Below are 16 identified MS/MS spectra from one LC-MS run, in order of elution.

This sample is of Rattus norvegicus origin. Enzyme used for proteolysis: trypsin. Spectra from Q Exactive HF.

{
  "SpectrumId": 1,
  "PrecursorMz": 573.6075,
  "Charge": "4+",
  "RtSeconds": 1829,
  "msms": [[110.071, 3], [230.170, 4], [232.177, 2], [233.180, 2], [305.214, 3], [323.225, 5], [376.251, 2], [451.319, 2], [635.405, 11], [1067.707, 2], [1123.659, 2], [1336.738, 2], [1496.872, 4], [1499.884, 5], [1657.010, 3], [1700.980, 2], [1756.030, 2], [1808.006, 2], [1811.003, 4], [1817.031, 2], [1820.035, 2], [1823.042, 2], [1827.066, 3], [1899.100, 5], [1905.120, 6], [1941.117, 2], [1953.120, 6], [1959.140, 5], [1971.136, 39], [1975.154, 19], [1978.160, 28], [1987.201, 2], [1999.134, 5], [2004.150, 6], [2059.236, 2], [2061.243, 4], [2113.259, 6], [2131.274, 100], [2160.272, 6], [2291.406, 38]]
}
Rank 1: (tmtpro)-AGK(tmtpro)EETK(tmtpro)PSK(tmtpro) [highly likely]
Formula: C77[13C]28H179N17[15N]8O29
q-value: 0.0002
From protein: DENN domain containing 1B (Dennd1b, A0A8I6G9D3)
Neutral mass: 2290.401 Da
Peak annotations:
cleaved tag 305.21
b1 376.25
y1 451.32
y3 635.41
y4 1067.71
b5 1123.66
b7 1657.01
precursor 2291.41

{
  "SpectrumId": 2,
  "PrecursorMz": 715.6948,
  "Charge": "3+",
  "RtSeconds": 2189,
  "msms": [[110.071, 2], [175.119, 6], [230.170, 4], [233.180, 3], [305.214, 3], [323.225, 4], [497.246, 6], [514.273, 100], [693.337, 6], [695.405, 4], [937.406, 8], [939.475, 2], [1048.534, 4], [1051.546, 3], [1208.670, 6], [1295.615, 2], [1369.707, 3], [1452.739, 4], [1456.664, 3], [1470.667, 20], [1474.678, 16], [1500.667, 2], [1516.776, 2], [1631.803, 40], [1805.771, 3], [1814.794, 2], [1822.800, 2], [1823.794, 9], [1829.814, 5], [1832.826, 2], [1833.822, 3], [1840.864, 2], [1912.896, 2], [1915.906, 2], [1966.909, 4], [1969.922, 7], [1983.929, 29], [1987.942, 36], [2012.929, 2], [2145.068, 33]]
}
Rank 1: (tmtpro)-GSEDEDK(tmtpro)FDPNQR [almost certain]
Formula: C78[13C]14H143N21[15N]4O33
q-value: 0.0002
From protein: ATP-dependent RNA helicase DHX29 (Dhx29, D3ZHW0)
Neutral mass: 2144.063 Da
Peak annotations:
y1 175.12
cleaved tag 305.21
y4-NH3 497.25
y4 514.27
b4 693.34
int. DK(tmtpro)F 695.41
b6 937.41
y7 1208.67
b7 1369.71
y9 1452.74
b8 1516.78
b9 1631.80
precursor 2145.07

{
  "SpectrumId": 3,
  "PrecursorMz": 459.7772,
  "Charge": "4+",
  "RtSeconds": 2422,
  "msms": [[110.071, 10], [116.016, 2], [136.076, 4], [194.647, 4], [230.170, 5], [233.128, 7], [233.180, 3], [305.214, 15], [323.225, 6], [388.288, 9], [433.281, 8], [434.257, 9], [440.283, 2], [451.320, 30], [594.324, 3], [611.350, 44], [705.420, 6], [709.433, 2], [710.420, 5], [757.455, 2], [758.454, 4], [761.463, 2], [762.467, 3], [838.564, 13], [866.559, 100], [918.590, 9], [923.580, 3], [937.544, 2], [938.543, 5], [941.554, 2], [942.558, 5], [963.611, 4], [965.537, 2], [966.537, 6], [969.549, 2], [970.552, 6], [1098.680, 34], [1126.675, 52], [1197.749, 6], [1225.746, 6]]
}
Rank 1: (tmtpro)-EK(tmtpro)PYVC(cam)K(tmtpro) [almost certain]
Formula: C65[13C]21H141N13[15N]6O21S
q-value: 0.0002
Neutral mass: 1835.080 Da
Peak annotations:
imm. Y 136.08
cleaved tag 305.21
b1 434.26
y1 451.32
y2-NH3 594.32
y2 611.35
y3 710.42
a2 838.56
b2 866.56
b3 963.61
a4 1098.68
b4 1126.68
a5 1197.75
b5 1225.75

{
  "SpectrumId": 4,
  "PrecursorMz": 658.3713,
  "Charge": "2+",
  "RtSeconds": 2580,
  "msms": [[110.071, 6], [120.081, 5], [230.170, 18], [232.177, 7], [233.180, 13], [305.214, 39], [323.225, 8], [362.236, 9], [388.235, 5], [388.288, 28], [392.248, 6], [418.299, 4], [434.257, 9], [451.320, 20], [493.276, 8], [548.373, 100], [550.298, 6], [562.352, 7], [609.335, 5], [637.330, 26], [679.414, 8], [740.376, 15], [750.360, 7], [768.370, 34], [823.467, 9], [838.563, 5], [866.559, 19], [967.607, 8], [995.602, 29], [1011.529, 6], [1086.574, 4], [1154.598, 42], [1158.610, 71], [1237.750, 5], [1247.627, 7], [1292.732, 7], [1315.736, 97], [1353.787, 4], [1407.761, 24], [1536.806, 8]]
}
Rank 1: (tmtpro)-GMGSMPK(tmtpro) [almost certain]
Formula: C44[13C]14H100N10[15N]4O15S2
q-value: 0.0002
From protein: Coronin-1B (Coro1b, O89046)
Neutral mass: 1314.728 Da
Peak annotations:
cleaved tag 305.21
b1 362.24
y1 451.32
b2 493.28
y2 548.37
b3 550.30
a4 609.34
b4 637.33
y3 679.41
a5 740.38
b5-H2O 750.36
b5 768.37
y5 823.47
precursor 1315.74

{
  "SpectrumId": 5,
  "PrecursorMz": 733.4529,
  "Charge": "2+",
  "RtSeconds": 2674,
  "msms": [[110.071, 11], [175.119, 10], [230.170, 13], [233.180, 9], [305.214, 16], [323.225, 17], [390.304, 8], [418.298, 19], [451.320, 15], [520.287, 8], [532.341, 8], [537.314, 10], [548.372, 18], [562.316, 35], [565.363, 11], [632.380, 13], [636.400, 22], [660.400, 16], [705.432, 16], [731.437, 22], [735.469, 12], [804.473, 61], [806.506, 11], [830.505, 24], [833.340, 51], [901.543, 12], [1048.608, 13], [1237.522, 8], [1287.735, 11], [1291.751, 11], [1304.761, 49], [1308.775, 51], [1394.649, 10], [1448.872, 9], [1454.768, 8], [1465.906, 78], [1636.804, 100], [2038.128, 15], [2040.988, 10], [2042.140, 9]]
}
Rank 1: (tmtpro)-LNQAVANK(tmtpro) [almost certain]
Formula: C52[13C]14H114N14[15N]4O18
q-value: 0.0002
From protein: Dual serine/threonine and tyrosine protein kinase (Dstyk, Q6XUX2)
Neutral mass: 1464.891 Da
Peak annotations:
cleaved tag 305.21
a1 390.30
b1 418.30
y1 451.32
b2 532.34
y2 565.36
y3 636.40
b3 660.40
b4 731.44
y4 735.47
y5 806.51
b5 830.51
b6 901.54
y7 1048.61
precursor 1465.91

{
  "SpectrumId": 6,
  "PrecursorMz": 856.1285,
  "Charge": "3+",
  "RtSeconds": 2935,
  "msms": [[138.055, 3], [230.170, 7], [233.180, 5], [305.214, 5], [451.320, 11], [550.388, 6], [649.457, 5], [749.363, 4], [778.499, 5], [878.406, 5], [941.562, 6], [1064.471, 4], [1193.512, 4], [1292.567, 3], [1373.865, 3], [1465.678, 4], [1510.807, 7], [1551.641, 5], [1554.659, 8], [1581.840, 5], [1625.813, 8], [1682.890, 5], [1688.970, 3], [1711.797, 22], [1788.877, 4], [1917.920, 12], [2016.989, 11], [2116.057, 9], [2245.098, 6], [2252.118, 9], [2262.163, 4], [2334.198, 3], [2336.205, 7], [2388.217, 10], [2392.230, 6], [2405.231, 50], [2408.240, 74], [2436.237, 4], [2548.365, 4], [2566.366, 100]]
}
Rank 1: (tmtpro)-GEEEEGEEK(tmtpro)YEVVK(tmtpro) [almost certain]
Formula: C94[13C]21H183N19[15N]6O39
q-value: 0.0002
From protein: Zinc finger protein 771 (Zfp771, F1M1R7)
Neutral mass: 2565.364 Da
Peak annotations:
cleaved tag 305.21
y1 451.32
y2 550.39
y3 649.46
b4 749.36
y4 778.50
b5 878.41
y5 941.56
b7 1064.47
b8 1193.51
y6 1373.87
b9 1625.81
y9 1688.97
b10 1788.88
b11 1917.92
b12 2016.99
b13 2116.06
precursor 2566.37

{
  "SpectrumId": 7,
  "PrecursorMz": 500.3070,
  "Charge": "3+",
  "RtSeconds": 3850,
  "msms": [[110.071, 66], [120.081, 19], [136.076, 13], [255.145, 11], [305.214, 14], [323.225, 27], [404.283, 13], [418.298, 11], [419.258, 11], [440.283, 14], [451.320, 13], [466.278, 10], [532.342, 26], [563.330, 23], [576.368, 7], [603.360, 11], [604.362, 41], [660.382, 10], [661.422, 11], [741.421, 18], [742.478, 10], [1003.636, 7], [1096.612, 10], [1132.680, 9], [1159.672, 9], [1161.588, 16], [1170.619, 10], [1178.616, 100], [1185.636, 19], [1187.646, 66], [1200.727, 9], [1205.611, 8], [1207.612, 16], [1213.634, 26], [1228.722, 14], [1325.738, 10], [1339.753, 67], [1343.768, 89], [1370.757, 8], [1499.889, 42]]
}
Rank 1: (tmtpro)-NLPLPPPPPPR [highly likely]
Formula: C65[13C]7H116N16[15N]2O16
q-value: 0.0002
Neutral mass: 1497.899 Da
Peak annotations:
y2-NH3 255.15
cleaved tag 305.21
b1 419.26
y4 466.28
b2 532.34
y5 563.33
y6 660.38
b4 742.48

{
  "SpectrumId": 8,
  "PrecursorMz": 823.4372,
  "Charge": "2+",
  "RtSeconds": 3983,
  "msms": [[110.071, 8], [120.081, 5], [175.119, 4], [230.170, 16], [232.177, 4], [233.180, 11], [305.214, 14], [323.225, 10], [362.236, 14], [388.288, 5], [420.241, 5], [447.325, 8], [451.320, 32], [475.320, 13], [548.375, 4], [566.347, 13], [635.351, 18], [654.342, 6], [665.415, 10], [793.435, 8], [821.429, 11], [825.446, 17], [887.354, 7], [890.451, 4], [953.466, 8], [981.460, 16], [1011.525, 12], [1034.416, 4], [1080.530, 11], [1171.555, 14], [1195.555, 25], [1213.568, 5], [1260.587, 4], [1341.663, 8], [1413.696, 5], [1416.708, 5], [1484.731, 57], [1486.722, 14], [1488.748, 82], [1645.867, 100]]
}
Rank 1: (tmtpro)-GIC(cam)WC(cam)VDK(tmtpro) [almost certain]
Formula: C60[13C]14H118N14[15N]4O19S2
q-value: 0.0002
From protein: Insulin-like growth factor-binding protein 5 (Igfbp5, P24594)
Neutral mass: 1644.860 Da
Peak annotations:
cleaved tag 305.21
b1 362.24
a2 447.33
y1 451.32
b2 475.32
y2 566.35
b3 635.35
y3 665.42
a4 793.44
b4 821.43
y4 825.45
a5 953.47
b5 981.46
y5 1011.53
b6 1080.53
y6 1171.56
b7 1195.56
precursor 1645.87

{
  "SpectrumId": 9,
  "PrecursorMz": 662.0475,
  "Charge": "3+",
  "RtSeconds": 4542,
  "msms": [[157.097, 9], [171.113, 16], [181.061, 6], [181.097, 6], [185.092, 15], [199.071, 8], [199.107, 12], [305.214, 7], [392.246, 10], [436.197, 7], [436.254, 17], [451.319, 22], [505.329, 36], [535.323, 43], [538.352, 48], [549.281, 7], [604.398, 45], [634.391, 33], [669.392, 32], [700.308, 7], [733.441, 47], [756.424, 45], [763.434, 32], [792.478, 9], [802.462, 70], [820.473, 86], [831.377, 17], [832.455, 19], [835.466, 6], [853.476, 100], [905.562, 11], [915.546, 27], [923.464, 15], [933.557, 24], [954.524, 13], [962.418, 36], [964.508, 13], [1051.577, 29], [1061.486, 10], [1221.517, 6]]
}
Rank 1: (tmtpro)-SLVESIPTPSMSK(tmtpro) [almost certain]
Formula: C75[13C]14H152N16[15N]4O27S
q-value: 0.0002
Neutral mass: 1983.121 Da
Peak annotations:
int. PS-CO 157.10
int. PT-CO 171.11
int. PT-H2O 181.10
int. PS 185.09
int. PT 199.11
cleaved tag 305.21
b1 392.25
y1 451.32
b2 505.33
y2 538.35
b3 604.40
y3 669.39
b4 733.44
y4 756.42
a5 792.48
b5-H2O 802.46
b5 820.47
y5-H2O 835.47
y5 853.48
a6 905.56
b6-H2O 915.55
b6 933.56
y6 954.52
y7 1051.58

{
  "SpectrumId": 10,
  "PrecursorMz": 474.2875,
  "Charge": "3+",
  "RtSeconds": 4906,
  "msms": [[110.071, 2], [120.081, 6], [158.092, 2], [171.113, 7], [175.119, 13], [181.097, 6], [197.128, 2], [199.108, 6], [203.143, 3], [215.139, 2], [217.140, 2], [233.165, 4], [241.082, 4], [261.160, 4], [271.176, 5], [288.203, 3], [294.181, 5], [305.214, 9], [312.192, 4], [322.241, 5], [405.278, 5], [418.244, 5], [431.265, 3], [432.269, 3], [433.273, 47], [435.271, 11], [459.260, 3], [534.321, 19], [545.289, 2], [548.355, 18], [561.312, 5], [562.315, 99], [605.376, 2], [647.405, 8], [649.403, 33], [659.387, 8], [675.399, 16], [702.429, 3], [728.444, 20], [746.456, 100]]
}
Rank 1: (tmtpro)-QELPTLFLR [almost certain]
Formula: C60[13C]7H110N14[15N]2O17
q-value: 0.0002
Neutral mass: 1419.841 Da
Peak annotations:
imm. F 120.08
y1-NH3 158.09
int. PT-CO 171.11
y1 175.12
int. PT-H2O 181.10
int. TL-H2O 197.13
int. PT 199.11
int. TL 215.14
int. LF-CO 233.17
int. LF 261.16
y2-NH3 271.18
y2 288.20
int. LPT-H2O 294.18
cleaved tag 305.21
int. LPT 312.19
a1 405.28
y3-NH3 418.24
b1 433.27
y3 435.27
int. PTLF 459.26
a2 534.32
b2-NH3 545.29
y4 548.36
b2 562.32
a3 647.41
y5 649.40
b3 675.40
y6-H2O 728.44
y6 746.46

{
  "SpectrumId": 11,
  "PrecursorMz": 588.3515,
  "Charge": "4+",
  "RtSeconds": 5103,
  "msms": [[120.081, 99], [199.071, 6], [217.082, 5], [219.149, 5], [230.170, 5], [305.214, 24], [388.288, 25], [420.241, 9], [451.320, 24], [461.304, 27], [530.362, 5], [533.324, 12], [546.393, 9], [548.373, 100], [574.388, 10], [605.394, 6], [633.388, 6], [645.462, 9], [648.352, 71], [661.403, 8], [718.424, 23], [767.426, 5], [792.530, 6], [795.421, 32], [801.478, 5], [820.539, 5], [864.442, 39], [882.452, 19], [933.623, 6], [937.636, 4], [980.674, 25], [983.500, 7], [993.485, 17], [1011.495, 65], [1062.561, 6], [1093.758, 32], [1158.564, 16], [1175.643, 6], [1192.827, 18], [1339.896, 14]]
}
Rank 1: (tmtpro)-DLDFSEFVIK(tmtpro)PK(tmtpro) [almost certain]
Formula: C92[13C]21H179N17[15N]6O29
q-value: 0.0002
From protein: Ubiquitin carboxyl-terminal hydrolase 11 (Usp11, Q5D006)
Neutral mass: 2349.377 Da
Peak annotations:
imm. F 120.08
int. SE-H2O 199.07
int. SE 217.08
cleaved tag 305.21
b1 420.24
y1 451.32
y2-H2O 530.36
b2 533.32
int. IK(tmtpro) 546.39
y2 548.37
int. VIK(tmtpro) 645.46
b3 648.35
a4 767.43
int. FVIK(tmtpro) 792.53
b4 795.42
b5-H2O 864.44
b5 882.45
y3 980.67
a6 983.50
b6-H2O 993.49
b6 1011.50
y4 1093.76
b7 1158.56
y5 1192.83
y6 1339.90

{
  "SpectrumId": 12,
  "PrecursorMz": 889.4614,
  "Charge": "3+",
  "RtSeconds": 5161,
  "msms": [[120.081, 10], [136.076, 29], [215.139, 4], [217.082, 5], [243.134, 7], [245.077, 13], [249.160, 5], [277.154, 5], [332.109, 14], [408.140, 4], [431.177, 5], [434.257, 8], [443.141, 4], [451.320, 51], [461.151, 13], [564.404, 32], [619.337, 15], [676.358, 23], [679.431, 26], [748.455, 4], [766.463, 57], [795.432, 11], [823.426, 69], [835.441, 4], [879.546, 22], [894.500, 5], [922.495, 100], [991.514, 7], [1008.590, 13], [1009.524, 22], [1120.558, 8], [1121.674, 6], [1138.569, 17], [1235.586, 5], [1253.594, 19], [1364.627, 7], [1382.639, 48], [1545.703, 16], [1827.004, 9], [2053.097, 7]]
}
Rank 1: (tmtpro)-EGQGFVSEDEYLEISDIK(tmtpro) [almost certain]
Formula: C106[13C]14H186N22[15N]4O41
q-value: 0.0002
From protein: Opioid-binding protein/cell adhesion molecule (Opcml, P32736)
Neutral mass: 2665.362 Da
Peak annotations:
imm. F 120.08
imm. Y 136.08
int. LE-CO 215.14
int. SE 217.08
int. LE 243.13
int. ED 245.08
int. YL-CO 249.16
int. YL 277.15
int. SED 332.11
int. DEY 408.14
int. VSED 431.18
b1 434.26
y1 451.32
int. SEDE 461.15
y2 564.40
b3 619.34
b4 676.36
y3 679.43
y4-H2O 748.46
y4 766.46
a5 795.43
b5 823.43
y5 879.55
a6 894.50
b6 922.50
b7-H2O 991.51
y6 1008.59
b7 1009.52
b8-H2O 1120.56
y7 1121.67
b8 1138.57
b9-H2O 1235.59
b9 1253.59
b10-H2O 1364.63
b10 1382.64
b11 1545.70

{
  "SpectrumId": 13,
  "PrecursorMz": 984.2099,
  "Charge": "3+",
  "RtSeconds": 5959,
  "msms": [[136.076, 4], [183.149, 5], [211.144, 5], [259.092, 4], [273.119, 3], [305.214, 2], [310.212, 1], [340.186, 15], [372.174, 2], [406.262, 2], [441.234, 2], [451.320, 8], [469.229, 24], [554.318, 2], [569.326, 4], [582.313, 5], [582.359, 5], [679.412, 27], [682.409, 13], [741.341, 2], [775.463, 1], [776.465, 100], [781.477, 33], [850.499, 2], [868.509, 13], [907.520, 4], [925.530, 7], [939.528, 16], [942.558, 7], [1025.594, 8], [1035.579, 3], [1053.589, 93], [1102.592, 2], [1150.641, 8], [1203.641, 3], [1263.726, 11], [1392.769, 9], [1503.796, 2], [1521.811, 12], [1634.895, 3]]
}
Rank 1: (tmtpro)-TYLVSGQPLEEIITYYPPMK(tmtpro) [almost certain]
Formula: C126[13C]14H218N24[15N]4O38S
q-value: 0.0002
From protein: Prostaglandin E synthase 2 (Ptges2, D4AE56)
Neutral mass: 2949.608 Da
Peak annotations:
imm. Y 136.08
int. PL-CO 183.15
int. PL 211.14
int. EE 259.09
int. SGQ 273.12
cleaved tag 305.21
int. PLE 340.19
int. LEE 372.17
b1 406.26
y1 451.32
int. PLEE 469.23
b2 569.33
int. PLEEI 582.31
y2 582.36
y3 679.41
b3 682.41
y4 776.47
b4 781.48
b5-H2O 850.50
b5 868.51
b6-H2O 907.52
b6 925.53
y5 939.53
a7 1025.59
b7-H2O 1035.58
b7 1053.59
y6 1102.59
b8 1150.64
y7 1203.64
b9 1263.73
b10 1392.77
b11-H2O 1503.80
b11 1521.81
b12 1634.90

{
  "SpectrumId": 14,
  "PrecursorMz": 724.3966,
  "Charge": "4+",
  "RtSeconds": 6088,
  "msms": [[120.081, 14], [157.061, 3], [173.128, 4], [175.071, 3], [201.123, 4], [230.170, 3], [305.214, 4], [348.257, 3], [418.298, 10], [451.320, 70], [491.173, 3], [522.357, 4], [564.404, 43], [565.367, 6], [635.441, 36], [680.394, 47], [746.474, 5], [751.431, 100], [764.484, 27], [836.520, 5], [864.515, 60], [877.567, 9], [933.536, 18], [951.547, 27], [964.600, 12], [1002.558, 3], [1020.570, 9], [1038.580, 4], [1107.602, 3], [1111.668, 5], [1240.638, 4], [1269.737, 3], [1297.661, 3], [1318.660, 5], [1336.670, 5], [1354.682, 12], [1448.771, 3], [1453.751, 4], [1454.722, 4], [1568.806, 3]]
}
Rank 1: (tmtpro)-LFDALSSSDGGVATGTFSLEALK(tmtpro) [almost certain]
Formula: C117[13C]14H210N26[15N]4O42
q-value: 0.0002
From protein: MTOR-associated protein MEAK7 (Meak7, A0ABK0LQB5)
Neutral mass: 2893.557 Da
Peak annotations:
imm. F 120.08
int. SS-H2O 157.06
int. LS-CO 173.13
int. SS 175.07
int. LS 201.12
cleaved tag 305.21
b1 418.30
y1 451.32
y2 564.40
b2 565.37
y3 635.44
b3 680.39
y4-H2O 746.47
b4 751.43
y4 764.48
a5 836.52
b5 864.52
y5 877.57
b6-H2O 933.54
b6 951.55
y6 964.60
b7-H2O 1020.57
b7 1038.58
b8-H2O 1107.60
y7 1111.67
b9 1240.64
y9 1269.74
b10 1297.66
b11-H2O 1336.67
b11 1354.68
b12 1453.75

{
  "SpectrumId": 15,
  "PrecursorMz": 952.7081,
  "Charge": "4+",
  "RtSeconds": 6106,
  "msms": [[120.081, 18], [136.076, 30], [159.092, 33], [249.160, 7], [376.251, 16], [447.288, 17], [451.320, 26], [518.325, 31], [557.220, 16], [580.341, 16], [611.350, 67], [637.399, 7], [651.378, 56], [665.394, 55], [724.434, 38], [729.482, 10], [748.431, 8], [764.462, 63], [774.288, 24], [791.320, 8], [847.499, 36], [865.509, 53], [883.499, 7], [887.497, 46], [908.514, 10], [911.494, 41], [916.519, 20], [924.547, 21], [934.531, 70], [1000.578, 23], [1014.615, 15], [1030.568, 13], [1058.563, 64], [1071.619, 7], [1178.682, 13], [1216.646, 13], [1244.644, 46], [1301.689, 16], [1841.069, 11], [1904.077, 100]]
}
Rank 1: (tmtpro)-FQAPYFWPSNC(cam)WEPENTDYAIYLC(cam)K(tmtpro) [almost certain]
Formula: C166[13C]14H249N35[15N]4O48S2
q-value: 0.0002
Neutral mass: 3806.803 Da
Peak annotations:
imm. F 120.08
imm. Y 136.08
imm. W 159.09
y1 451.32
int. PENTD 557.22
b2 580.34
y2 611.35
b3 651.38
y3 724.43
b4 748.43
int. PSNC(cam)WE 774.29
a5 883.50
y4 887.50
b5 911.49
y5 1000.58
a6 1030.57
b6 1058.56
y6 1071.62
a7 1216.65
b7 1244.64

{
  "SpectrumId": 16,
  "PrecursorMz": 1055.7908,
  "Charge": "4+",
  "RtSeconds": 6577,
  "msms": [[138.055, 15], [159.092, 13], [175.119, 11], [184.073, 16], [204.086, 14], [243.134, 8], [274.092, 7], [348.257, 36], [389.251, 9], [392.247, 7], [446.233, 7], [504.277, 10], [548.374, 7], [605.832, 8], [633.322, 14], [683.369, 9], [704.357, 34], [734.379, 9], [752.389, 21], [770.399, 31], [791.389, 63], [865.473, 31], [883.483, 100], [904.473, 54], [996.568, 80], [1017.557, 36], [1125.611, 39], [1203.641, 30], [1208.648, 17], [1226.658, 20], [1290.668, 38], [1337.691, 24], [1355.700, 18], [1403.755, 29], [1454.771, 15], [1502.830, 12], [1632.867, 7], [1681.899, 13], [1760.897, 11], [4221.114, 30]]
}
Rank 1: (tmtpro)-SFGSSLIETEVNLDSYQTALEEVLSWLLSAEDTLR [almost certain]
Formula: C181[13C]7H296N42[15N]2O65
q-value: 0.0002
From protein: Dystrophin (Dmd, P11530)
Neutral mass: 4219.134 Da
Peak annotations:
imm. W 159.09
y1 175.12
int. IE 243.13
y3 389.25
b1 392.25
y4 504.28
y5 633.32
b4 683.37
y6 704.36
b5-H2O 752.39
b5 770.40
y7 791.39
b6-H2O 865.47
b6 883.48
y8 904.47
b7 996.57
y9 1017.56
b8 1125.61
y10 1203.64
b9-H2O 1208.65
b9 1226.66
y11 1290.67
b10-H2O 1337.69
b10 1355.70
y12 1403.76
b11 1454.77
y13 1502.83
b13 1681.90
y15 1760.90